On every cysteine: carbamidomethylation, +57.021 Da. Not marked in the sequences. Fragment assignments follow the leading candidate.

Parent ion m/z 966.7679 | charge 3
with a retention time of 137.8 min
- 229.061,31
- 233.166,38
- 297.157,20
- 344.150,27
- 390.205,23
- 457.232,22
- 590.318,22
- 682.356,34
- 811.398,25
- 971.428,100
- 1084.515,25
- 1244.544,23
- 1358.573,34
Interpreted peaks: 682.356 -> y6, 811.398 -> y7 +E, 971.428 -> y8 +C, 1084.515 -> y9 +I, 1244.544 -> y10 +C, 390.205 -> b3 +FIE, 233.166 -> a2, 297.157 -> internal-PAQ
Assignment: FIEYDPAQQMGIFNCICESGTYVR
How sure: very likely, 90%
PTMs: only the fixed ones
Calculated mass: 2897.2823 Da
Precursor error: -0.1 ppm
Bonds covered: 6 of 23
Source protein: Putative H/ACA ribonucleoprotein complex subunit 4 (dkc-1, O17919)
Location: 192-215
Protein's organism: Caenorhabditis elegans
Measured neutral mass: 2897.282 Da

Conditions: This one is from Caenorhabditis elegans. Recorded for this sample: material: whole animals, neuronal proteins labelled by TurboID; genotype: pan-neuronal pkc-1(A160E) gain of function; pan-neuronal TurboID; time: young adult; extract: streptavidin-enriched proteins, total peptides. Cleaved with trypsin. Run on Q Exactive HF, fragmented with HCD.